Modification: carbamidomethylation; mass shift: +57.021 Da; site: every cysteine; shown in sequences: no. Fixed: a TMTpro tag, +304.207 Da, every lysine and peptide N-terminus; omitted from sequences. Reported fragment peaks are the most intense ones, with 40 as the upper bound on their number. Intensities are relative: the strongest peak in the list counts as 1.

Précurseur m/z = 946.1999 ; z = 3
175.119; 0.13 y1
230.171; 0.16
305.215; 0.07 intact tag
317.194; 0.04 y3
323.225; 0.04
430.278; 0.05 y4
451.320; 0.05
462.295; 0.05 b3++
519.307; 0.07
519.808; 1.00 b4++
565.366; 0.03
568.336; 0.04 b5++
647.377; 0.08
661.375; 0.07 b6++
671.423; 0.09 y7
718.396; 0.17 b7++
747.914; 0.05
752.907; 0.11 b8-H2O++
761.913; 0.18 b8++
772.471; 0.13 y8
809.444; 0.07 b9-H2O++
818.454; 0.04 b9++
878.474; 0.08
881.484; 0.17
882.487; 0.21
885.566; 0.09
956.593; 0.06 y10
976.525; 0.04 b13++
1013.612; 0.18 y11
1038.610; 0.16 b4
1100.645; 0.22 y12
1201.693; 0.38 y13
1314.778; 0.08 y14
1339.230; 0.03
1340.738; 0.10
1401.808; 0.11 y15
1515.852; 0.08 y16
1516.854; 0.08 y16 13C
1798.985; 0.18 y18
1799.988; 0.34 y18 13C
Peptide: GKEDPWNSITSGALTGAILAAR - 99%
Modifications: only the fixed ones
Elemental formula: C113[13C]14H208N30[15N]4O38
Precursor error: +1.4 ppm
Intensity explained: 78%
Bond coverage: 16 of 21
Source protein: Mitochondrial import inner membrane translocase subunit Tim17-A (Timm17a, Q9Z0V8)
Position in protein: 85-106
Order not shown by the fragments: G1-E3, G16-I18

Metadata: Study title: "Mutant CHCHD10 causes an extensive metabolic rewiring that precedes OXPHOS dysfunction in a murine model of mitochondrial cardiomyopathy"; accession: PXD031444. The sample was obtained from Mus musculus. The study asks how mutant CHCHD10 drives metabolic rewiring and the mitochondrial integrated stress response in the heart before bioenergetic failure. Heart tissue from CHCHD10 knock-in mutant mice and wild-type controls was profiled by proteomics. Conditions of this sample: material: heart. Proteins were digested with trypsin. Note that the data were acquired on Orbitrap Fusion Lumos with HCD fragmentation.